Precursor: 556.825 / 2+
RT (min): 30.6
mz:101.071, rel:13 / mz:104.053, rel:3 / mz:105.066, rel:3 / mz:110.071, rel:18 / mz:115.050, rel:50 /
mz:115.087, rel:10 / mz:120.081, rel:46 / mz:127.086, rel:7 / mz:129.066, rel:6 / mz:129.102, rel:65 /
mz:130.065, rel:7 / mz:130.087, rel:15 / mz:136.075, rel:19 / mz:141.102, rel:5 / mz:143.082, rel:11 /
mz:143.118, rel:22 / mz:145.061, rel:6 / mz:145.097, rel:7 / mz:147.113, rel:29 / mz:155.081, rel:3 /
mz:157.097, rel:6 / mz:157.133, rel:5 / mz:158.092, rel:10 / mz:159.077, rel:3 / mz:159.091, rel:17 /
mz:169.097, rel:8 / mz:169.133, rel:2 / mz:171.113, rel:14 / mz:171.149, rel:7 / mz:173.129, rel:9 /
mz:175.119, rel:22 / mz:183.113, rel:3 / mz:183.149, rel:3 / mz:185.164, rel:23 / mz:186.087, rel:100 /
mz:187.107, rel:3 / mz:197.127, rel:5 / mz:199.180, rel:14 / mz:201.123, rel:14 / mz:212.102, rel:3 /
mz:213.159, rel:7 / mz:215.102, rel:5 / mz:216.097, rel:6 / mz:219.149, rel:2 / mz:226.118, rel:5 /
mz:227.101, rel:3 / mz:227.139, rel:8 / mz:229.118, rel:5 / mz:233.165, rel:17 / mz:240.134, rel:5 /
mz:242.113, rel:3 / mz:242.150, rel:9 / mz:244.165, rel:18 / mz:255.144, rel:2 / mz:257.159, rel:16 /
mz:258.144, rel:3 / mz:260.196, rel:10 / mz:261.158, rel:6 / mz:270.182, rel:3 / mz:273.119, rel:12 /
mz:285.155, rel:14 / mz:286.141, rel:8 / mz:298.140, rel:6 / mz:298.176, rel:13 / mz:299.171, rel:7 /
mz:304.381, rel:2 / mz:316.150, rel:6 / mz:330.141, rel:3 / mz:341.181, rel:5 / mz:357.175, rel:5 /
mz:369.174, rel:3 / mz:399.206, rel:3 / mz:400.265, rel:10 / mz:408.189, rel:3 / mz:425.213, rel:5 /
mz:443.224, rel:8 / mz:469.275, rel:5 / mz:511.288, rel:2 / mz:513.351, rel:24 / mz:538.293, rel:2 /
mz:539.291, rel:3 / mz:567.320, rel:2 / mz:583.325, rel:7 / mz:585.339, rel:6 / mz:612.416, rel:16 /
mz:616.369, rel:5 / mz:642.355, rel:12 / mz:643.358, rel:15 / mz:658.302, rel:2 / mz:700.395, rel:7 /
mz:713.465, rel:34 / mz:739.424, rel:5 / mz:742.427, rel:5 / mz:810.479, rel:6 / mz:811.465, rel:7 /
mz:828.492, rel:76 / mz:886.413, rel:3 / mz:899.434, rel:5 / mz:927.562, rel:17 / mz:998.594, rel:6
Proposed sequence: [+43.0058]-AAVDTVLRPK 0.90
Formula: C48H85N15O15
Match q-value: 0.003
Precursor neutral mass: 1111.635 Da
Identified fragments: b1 at 115.050 | y1-H2O at 129.102 | y1-NH3 at 130.087 | internal AV-CO at 143.118 | y1 at 147.113 | a2 at 158.092 | internal AV at 171.113 | internal TV-CO at 173.129 | internal TV-H2O at 183.113 | internal VL-CO at 185.164 | b2 at 186.087 | internal VD-CO at 187.107 | internal TV at 201.123 | internal VL at 213.159 | internal VD at 215.102 | y2-NH3 at 227.139 | y2 at 244.165 | a3 at 257.159 | b3 at 285.155 | internal AVD at 286.141 | internal VDT-H2O at 298.140 | internal VDT at 316.150 | y3 at 400.265 | y4 at 513.351 | y5 at 612.416 | y6 at 713.465 | y7-H2O at 810.479 | y7-NH3 at 811.465 | y7 at 828.492 | y8 at 927.562 | y9 at 998.594

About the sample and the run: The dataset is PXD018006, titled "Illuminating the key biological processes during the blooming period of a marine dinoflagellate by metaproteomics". In terms of species, the sample is from Prorocentrum donghaiense. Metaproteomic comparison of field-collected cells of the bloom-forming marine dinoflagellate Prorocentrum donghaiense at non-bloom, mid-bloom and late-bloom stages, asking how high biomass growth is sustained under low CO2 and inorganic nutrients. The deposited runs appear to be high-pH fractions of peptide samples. Conditions of this sample: material: cells (field phytoplankton); setting: coastal sea, dinoflagellate bloom area; extract: tryptic peptides, high-pH reversed-phase fraction. Protease for the digest: trypsin. The instrument was Q Exactive HF, and the fragmentation method was HCD.